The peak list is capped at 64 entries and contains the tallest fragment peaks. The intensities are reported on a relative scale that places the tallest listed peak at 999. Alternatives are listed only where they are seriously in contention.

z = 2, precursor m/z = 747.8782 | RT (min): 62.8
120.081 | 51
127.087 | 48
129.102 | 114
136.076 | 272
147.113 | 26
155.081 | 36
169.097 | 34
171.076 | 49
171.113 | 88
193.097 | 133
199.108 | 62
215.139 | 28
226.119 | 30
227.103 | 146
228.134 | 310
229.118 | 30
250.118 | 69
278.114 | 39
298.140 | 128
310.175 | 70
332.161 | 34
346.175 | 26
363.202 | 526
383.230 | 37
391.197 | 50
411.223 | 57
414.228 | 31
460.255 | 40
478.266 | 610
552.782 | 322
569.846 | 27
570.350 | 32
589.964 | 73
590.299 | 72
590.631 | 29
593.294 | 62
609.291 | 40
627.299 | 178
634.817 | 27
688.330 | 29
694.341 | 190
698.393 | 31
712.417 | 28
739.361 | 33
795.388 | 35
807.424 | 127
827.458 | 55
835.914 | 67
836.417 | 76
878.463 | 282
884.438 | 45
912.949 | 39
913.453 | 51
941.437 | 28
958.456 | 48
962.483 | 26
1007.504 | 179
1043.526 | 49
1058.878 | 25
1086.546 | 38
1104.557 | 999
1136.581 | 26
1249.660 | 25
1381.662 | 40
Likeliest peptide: LGGYPEAITDPAYK
Assignment confidence: 0.99
Mods: none
Elemental formula: C69H103N15O22
Calculated monoisotopic mass: 1493.7402 Da
Mass error: +1.1 ppm
Share of listed intensity explained: 77%
Backbone bonds with an ion: 12 of 13
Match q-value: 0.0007
From protein: Carbamoyl-phosphate synthase [ammonia], mitochondrial (CPS1, P31327)
Protein positions: 77-90
Protein's organism: Homo sapiens
Precursor neutral mass: 1493.742 Da
Residues the ladder does not order: P11-A12
Ion assignments: y1-H2O at 129.102, immonium Y at 136.076, y1 at 147.113, int. PA at 169.097, b2 at 171.113, int. PE-CO at 199.108, int. IT at 215.139, int. PE at 227.103, b3 at 228.134, int. GGY at 278.114, int. PEA at 298.140, y2 at 310.175, int. PAY at 332.161, y3-H2O at 363.202, b4 at 391.197, int. PEAI at 411.223, y4-H2O at 460.255, y4 at 478.266, y10++ at 552.782, y5 at 593.294, int. PEAITD at 627.299, b7 at 688.330, y6 at 694.341, precursor-NH3++ at 739.361, y7 at 807.424, y8 at 878.463, y9 at 1007.504, y10-H2O at 1086.546, y10 at 1104.557, y13 at 1381.662

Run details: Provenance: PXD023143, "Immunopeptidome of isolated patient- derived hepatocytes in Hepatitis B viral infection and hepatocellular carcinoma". The origin of the sample is Homo sapiens. Conditions of this sample: extract: HLA-I bound peptides (immunoprecipitation). Take into account that no protease digestion was applied to these peptides. Instrument: Orbitrap Fusion Lumos; fragmentation: HCD.